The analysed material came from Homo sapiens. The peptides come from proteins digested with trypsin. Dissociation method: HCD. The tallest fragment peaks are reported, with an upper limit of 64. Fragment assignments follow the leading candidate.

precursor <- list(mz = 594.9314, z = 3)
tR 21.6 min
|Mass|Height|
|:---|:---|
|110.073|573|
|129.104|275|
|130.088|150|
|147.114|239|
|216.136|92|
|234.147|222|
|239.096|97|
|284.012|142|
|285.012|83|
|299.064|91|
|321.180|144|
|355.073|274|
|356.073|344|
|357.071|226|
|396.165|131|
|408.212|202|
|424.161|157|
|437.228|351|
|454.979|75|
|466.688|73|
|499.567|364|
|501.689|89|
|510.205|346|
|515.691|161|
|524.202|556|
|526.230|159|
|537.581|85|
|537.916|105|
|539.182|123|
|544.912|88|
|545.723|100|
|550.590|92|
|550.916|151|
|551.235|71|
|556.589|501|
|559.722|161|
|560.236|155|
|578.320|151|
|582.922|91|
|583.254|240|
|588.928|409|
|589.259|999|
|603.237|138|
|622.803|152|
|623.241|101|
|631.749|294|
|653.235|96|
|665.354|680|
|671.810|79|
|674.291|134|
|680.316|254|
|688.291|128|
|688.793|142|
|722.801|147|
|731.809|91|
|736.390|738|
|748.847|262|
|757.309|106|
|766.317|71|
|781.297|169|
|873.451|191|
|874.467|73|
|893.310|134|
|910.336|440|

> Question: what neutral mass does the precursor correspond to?
Multiplying (m/z − 1.00728) by 3 gives a neutral mass of 1781.772 Da.

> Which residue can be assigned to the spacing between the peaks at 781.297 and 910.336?
That is a gap of 129.039, so it matches glutamate (E) (residue mass 129.043).

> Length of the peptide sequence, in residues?
17 residues in total.

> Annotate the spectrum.
110.073 imm H; 129.104 y1-H2O; 130.088 y1-NH3; 147.114 y1; 216.136 y2-H2O; 234.147 y2; 321.180 y3; 396.165 a4; 408.212 y4; 424.161 b4; 437.228 y9++; 499.567 y14+++; 515.691 b9-NH3++; 524.202 b9++; 537.581 y15+++; 537.916 y15+++ iso1; 556.589 y16+++; 559.722 b10++; 578.320 y6; 588.928 precursor-H2O+++; 589.259 precursor-NH3+++; 603.237 b11++; 622.803 y12++; 623.241 b12-NH3++; 631.749 b12++; 653.235 b6; 665.354 y7; 671.810 y13-NH3++; 680.316 y13++; 688.291 b13++; 688.793 b13++ iso1; 722.801 b14-H2O++; 731.809 b14++; 736.390 y8; 748.847 y14++; 766.317 b15-H2O++; 781.297 b7; 873.451 y9; 893.310 b8-NH3; 910.336 b8

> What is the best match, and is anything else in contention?
DGNHDNQEHASGISSSK
Confidence in the match: secure